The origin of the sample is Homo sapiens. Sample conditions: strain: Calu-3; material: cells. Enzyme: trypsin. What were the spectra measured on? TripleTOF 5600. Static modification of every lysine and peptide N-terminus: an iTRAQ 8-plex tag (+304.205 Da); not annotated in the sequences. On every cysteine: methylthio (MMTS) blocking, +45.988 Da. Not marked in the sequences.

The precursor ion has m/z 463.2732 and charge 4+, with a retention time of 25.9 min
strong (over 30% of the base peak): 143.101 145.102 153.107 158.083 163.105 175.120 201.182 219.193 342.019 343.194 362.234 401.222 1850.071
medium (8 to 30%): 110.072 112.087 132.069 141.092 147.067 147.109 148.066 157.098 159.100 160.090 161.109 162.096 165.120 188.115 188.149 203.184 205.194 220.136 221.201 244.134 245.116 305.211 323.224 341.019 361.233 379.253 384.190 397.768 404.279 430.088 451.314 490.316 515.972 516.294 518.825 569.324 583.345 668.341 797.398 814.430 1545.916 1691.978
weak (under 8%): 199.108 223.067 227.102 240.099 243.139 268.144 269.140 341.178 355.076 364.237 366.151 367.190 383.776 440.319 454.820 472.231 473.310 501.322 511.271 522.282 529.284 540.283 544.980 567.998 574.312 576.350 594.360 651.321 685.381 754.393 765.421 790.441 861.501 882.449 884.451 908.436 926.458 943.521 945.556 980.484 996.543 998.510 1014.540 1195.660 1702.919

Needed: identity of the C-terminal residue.
R, arginine.

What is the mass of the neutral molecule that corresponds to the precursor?
That works out to 1849.064 Da: (m/z − 1.00728) × 4.

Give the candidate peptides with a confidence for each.
GKLEEQRPER (prob. 99%)

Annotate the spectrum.
immonium R-NH3 112.087 | y1 175.120 | intact tag 305.211 | y5++ 343.194 | b1 362.234 | y3-NH3 384.190 | b2++ 397.768 | y3 401.222 | y7++ 472.231 | b4++ 518.825 | y4-NH3 540.283 | b5++ 583.345 | y5-NH3 668.341 | y5 685.381 | y6-NH3 797.398 | y6 814.430 | parent 1850.071

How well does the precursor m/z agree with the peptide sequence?
Calc. m/z 463.2731, error +0.3 ppm.

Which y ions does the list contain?
y1, y3, y5, y6 and y7.